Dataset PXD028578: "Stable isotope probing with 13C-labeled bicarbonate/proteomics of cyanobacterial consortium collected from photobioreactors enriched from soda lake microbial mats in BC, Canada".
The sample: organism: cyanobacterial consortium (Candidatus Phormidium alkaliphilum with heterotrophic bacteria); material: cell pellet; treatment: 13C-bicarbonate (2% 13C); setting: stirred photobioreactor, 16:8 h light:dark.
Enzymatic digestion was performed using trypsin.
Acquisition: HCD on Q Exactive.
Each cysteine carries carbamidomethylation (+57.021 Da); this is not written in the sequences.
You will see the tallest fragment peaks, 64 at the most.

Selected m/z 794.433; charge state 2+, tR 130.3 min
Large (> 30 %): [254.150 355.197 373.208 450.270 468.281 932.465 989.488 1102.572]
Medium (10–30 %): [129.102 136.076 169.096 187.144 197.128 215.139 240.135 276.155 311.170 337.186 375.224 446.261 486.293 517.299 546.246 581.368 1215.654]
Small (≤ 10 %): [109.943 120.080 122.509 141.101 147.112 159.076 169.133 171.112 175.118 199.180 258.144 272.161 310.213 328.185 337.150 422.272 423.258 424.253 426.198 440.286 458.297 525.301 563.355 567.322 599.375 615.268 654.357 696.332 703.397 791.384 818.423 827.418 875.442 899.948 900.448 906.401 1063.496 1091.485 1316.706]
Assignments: 147.112 -> y1, 276.155 -> y2, 375.224 -> y3, 446.261 -> y4, 517.299 -> y5, 703.397 -> y7, 818.423 -> y8, 875.442 -> y9, 932.465 -> y10, 989.488 -> y11, 1102.572 -> y12, 1215.654 -> y13, 1316.706 -> y14, 159.076 -> b2, 272.161 -> b3, 373.208 -> b4, 486.293 -> b5, 599.375 -> b6, 129.102 -> y1-H2O, 258.144 -> y2-H2O, 254.150 -> b3-H2O, 355.197 -> b4-H2O, 468.281 -> b5-H2O, 581.368 -> b6-H2O, 458.297 -> a5, 171.112 -> int(IG), 187.144 -> int(TI-CO), 197.128 -> int(TI-H2O), 215.139 -> int(TI)
Proposed sequence: GTITIIGGGDSVAAVEK
Confidence in the match: 99%
Formula: C68H118N18O25
Calculated monoisotopic mass: 1586.8516 Da
Bond coverage: 14 of 16
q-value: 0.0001
Neutral mass: 1586.851 Da
Order not fixed by the main ion series: G1-T2, S11-V12